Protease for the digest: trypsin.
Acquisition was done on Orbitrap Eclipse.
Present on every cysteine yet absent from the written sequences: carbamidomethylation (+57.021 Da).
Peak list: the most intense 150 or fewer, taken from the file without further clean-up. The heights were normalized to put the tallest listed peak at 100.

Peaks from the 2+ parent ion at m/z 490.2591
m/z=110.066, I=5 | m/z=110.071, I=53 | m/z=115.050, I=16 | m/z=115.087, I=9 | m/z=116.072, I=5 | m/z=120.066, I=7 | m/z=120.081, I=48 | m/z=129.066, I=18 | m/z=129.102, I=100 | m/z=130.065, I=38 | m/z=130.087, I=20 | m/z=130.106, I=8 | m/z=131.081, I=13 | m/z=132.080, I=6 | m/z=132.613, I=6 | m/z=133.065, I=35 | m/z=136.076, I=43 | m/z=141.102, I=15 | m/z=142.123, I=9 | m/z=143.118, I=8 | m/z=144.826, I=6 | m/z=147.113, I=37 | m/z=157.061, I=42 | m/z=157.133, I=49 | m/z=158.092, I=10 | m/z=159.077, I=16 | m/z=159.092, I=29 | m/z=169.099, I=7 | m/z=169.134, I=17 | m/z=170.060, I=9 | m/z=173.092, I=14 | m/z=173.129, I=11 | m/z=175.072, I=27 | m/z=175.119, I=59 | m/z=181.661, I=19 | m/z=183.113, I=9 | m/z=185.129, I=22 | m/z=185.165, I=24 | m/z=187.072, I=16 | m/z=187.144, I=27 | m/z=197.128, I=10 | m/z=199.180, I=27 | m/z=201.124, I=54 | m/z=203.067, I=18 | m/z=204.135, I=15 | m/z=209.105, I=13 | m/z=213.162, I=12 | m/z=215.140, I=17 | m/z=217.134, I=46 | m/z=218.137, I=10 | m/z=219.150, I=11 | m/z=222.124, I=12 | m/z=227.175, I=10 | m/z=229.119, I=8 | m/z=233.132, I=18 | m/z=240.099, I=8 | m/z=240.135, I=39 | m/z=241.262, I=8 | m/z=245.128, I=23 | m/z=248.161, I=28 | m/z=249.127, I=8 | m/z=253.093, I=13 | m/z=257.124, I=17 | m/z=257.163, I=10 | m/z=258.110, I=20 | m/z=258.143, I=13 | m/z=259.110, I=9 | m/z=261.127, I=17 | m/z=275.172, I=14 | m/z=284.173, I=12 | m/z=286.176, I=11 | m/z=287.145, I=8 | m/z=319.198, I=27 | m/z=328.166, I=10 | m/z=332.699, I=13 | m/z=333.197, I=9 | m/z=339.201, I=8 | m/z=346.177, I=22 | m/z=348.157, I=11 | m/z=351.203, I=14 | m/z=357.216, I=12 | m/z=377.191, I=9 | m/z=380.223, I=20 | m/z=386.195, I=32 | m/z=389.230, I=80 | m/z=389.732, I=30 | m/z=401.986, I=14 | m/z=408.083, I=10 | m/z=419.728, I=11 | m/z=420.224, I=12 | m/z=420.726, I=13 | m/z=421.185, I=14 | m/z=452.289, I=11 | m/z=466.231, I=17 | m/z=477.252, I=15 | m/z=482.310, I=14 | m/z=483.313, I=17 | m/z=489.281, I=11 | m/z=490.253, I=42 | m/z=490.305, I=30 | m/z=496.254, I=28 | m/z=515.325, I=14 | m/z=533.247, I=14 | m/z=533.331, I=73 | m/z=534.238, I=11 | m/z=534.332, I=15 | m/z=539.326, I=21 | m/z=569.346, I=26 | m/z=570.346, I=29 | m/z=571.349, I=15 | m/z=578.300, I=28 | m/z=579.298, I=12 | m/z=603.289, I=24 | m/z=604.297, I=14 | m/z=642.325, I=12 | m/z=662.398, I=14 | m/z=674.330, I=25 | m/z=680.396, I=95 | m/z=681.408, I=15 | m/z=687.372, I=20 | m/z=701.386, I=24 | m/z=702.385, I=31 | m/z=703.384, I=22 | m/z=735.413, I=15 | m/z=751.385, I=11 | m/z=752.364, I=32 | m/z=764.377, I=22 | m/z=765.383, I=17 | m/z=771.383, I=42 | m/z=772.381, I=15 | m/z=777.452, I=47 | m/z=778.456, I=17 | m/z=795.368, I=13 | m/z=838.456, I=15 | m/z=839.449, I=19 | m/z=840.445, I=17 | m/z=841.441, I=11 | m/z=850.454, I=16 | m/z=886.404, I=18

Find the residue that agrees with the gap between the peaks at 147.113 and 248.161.
Gap of 101.048 observed, consistent with residue mass 101.048 for threonine (T).

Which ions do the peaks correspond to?
147.113 y_1 +K | 248.161 y_2 +T | 319.198 y_3 +A | 533.331 y_5 +TI | 680.396 y_6 +F | 777.452 y_7 +P | 389.230 y_7²⁺ | 203.067 b_2 +SD | 129.102 y_1-H2O | 130.087 y_1-NH3 | 515.325 y_5-H2O | 380.223 y_7-H2O²⁺ | 175.072 a_2 | 286.176 TIA internal | 328.166 PFT-H2O internal | 346.177 PFT internal | 120.081 Imm-F | 130.106 y_1-H2O isotope | 389.732 y_7²⁺ isotope | 534.332 y_5 isotope | 778.456 y_7 isotope

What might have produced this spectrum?
SDPFTIATK
Estimated probability: 99%
Alternatives: -

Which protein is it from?
Probable pyruvate formate lyase activating protein PflA (Formate acetyltransferase activating enzyme) ([pyruvate formate-lyase] activating enzyme) (pflA, P95188), residues 2 to 10.